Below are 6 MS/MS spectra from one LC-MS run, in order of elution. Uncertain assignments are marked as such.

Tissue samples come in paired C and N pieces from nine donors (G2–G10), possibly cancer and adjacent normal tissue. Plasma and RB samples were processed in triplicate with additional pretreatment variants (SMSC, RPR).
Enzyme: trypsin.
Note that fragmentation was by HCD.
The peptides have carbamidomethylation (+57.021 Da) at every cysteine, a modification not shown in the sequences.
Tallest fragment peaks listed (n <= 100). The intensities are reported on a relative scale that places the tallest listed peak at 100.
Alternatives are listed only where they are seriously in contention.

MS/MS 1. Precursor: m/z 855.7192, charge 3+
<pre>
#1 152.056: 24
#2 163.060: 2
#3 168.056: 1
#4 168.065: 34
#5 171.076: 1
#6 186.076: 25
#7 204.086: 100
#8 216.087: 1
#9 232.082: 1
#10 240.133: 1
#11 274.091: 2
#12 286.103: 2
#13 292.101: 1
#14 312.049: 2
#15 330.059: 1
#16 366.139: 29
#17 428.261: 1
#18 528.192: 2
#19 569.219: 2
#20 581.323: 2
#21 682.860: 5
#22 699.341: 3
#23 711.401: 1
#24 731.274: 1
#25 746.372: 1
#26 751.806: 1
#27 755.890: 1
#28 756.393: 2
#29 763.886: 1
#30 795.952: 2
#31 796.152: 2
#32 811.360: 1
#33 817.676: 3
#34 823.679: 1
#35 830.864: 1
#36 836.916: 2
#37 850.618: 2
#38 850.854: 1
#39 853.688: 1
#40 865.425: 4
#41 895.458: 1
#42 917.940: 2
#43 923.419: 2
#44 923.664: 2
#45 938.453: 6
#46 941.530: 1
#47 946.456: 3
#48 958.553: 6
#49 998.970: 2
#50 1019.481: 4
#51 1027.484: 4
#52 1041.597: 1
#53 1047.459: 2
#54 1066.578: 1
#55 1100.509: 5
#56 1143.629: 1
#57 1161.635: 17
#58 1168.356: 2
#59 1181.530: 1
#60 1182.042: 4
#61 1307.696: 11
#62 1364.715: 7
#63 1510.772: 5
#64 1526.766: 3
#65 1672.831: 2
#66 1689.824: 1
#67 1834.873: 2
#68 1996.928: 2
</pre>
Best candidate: unidentified
Measured neutral mass: 2564.136 Da

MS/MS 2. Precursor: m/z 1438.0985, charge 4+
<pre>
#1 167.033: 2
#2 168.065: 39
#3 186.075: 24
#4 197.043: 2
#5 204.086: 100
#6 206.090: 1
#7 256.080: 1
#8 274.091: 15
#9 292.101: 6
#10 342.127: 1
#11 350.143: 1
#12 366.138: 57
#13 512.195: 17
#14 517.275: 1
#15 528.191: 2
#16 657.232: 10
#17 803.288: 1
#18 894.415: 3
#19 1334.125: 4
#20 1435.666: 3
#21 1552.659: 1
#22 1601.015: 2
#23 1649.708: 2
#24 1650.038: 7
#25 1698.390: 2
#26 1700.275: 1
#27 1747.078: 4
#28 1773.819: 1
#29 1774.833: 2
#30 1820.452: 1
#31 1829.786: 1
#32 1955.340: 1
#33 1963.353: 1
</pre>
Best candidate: no reliable match
Measured neutral mass: 5748.365 Da

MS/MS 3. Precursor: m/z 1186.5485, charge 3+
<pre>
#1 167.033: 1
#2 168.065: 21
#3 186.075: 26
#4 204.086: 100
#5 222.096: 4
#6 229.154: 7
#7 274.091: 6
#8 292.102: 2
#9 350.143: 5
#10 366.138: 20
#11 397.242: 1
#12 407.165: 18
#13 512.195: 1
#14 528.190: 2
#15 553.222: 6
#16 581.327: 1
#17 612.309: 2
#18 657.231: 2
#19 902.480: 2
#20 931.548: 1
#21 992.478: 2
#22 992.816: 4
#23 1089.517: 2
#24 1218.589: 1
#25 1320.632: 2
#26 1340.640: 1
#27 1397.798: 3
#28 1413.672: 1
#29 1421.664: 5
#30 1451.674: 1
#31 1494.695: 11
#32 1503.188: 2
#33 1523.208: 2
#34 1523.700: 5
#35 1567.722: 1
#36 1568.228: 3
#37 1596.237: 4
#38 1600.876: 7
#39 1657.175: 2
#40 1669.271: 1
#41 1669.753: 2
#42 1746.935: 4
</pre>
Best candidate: none found
Measured neutral mass: 3556.624 Da

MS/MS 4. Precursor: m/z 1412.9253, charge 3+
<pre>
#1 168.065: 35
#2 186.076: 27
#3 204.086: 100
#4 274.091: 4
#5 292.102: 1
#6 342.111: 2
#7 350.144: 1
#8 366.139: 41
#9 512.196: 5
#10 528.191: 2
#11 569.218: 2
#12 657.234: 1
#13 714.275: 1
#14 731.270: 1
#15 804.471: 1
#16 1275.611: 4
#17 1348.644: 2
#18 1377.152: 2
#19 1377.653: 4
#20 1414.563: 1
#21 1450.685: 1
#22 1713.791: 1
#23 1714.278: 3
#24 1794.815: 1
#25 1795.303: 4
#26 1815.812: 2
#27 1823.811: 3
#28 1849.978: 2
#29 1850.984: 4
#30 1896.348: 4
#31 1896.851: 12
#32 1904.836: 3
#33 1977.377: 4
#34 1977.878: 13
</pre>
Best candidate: none found
Measured neutral mass: 4235.754 Da

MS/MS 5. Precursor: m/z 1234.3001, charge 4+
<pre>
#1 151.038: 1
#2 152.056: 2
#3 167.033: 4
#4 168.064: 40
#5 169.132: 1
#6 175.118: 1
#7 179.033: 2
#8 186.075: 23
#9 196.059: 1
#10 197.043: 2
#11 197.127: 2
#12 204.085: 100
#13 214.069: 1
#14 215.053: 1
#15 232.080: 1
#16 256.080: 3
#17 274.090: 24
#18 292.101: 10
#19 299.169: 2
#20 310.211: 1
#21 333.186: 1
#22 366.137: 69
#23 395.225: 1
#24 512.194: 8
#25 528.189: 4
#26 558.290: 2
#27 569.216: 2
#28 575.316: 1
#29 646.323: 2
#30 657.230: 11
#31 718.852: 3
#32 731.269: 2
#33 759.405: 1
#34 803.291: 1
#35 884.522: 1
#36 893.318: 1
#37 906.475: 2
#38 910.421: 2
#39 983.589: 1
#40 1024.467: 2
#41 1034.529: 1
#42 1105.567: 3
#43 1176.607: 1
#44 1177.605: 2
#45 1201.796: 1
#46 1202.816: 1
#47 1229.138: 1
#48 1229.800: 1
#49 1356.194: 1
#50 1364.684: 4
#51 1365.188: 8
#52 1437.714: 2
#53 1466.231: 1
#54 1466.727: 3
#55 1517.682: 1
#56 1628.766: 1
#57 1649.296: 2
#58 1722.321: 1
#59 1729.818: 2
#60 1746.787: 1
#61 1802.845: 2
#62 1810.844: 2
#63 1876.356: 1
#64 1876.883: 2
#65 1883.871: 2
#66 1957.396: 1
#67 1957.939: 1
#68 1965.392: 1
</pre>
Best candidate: QIGLYPVLVIDSSGYVNPNYTGR plus an N-glycan near 2409 Da; its composition is open - 90%
Measured neutral mass: 4933.171 Da
Marked peaks:
ion	m/z
y(1)	175.118
y(3)	333.186
b(3)	299.169
b(5)	575.316
b(8)	884.522
b(9)	983.589
b(4)-NH3	395.225
b(5)-NH3	558.290
HexNAc-2H2O oxonium	168.064
HexNAc-H2O oxonium	186.075
HexNAc oxonium	204.085
NeuAc-H2O oxonium	274.090
NeuAc oxonium	292.101
HexHexNAc oxonium	366.137
HexHexNAcFuc oxonium	512.194
Hex2HexNAc oxonium	528.189
HexHexNAcNeuAc oxonium	657.230
Y1^2+	1364.684
Y1+Fuc^2+	1437.714
Y2^2+	1466.231
int. PV-CO	169.132
int. PV	197.127
int. PVL	310.211
Y1^2+ M+1	1365.188
Y2^2+ M+1	1466.727

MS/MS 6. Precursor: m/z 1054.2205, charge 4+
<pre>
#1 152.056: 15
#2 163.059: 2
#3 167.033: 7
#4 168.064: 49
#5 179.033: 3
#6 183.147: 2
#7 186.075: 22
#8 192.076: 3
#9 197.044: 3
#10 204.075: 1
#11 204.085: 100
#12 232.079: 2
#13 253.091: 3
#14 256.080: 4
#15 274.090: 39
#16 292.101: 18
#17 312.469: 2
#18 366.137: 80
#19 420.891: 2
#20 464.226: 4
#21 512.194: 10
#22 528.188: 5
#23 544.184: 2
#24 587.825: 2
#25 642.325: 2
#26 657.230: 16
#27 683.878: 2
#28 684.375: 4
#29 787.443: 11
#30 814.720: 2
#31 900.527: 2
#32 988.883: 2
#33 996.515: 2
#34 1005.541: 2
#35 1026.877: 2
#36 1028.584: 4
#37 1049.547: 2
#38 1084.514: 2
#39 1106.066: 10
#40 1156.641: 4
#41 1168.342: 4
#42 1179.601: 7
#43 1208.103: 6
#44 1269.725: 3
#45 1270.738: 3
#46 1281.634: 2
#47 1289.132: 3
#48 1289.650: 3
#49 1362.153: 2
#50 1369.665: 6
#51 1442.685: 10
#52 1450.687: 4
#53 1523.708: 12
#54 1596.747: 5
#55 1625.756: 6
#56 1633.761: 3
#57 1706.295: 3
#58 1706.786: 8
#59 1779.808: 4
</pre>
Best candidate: DHNATSILQQLPLLSAMR carrying about 2206 Da of N-glycan of unsettled composition - 90%
Measured neutral mass: 4212.853 Da
Marked peaks:
ion	m/z
y(4)	464.226
y(7)	787.443
y(8)	900.527
y(9)	1028.584
y(10)	1156.641
y(11)	1269.725
b(2)	253.091
HexNAc-2H2O oxonium	168.064
HexNAc-H2O oxonium	186.075
HexNAc oxonium	204.085
NeuAc-H2O oxonium	274.090
NeuAc oxonium	292.101
HexHexNAc oxonium	366.137
HexHexNAcFuc oxonium	512.194
Hex2HexNAc oxonium	528.188
HexHexNAcNeuAc oxonium	657.230
Y1^2+	1106.066
Y4^2+	1369.665
Y5^2+	1450.687
y(11) M+1	1270.738